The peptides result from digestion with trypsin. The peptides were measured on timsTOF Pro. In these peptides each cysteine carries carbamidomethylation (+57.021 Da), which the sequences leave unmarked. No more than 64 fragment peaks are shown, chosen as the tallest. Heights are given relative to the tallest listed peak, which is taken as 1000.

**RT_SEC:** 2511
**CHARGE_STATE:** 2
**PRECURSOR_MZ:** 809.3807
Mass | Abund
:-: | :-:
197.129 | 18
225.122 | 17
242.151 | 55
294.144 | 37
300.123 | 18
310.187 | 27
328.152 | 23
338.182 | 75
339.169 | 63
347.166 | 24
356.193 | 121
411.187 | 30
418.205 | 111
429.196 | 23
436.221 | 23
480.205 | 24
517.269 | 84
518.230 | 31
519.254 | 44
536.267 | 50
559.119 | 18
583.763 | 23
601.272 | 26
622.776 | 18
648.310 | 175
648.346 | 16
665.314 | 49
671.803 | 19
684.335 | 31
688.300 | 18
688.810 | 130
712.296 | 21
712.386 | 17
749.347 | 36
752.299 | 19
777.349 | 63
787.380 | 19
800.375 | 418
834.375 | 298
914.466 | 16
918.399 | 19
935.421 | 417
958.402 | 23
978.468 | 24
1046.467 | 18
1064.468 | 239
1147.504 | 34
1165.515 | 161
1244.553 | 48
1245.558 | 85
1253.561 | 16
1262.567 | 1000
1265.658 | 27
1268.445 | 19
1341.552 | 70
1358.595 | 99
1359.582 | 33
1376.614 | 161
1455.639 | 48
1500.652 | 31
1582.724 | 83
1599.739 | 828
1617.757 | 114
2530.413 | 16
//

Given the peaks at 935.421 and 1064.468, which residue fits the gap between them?
Observed 129.047, residue mass 129.043, matched to glutamate (E).

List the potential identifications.
QLNPTETGEMVAGDR (confident, 99%)

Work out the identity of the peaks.
347.166 is y_3; 418.205 is y_4; 517.269 is y_5; 648.310 is y_6; 777.349 is y_7; 834.375 is y_8; 935.421 is y_9; 1064.468 is y_10; 1165.515 is y_11; 1262.567 is y_12; 1376.614 is y_13; 688.810 is y_13^2; 242.151 is b_2; 356.193 is b_3; 918.399 is y_9-17; 1046.467 is y_10-18; 1147.504 is y_11-18; 1244.553 is y_12-18; 1245.558 is y_12-17; 622.776 is y_12-18^2; 1358.595 is y_13-18; 1359.582 is y_13-17; 225.122 is b_2-17; 338.182 is b_3-18; 339.169 is b_3-17; 436.221 is b_4-17; 665.314 is b_6-18; 800.375 is prec-18^2; 1617.757 is prec; 328.152 is internal PTE; 429.196 is internal PTET

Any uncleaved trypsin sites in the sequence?
The peptide contains none.

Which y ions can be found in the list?
y3, y4, y5, y6, y7, y8, y9, y10, y11, y12 and y13.

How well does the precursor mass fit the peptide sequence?
The m/z calculates to 809.3805, so the error is +0.3 ppm.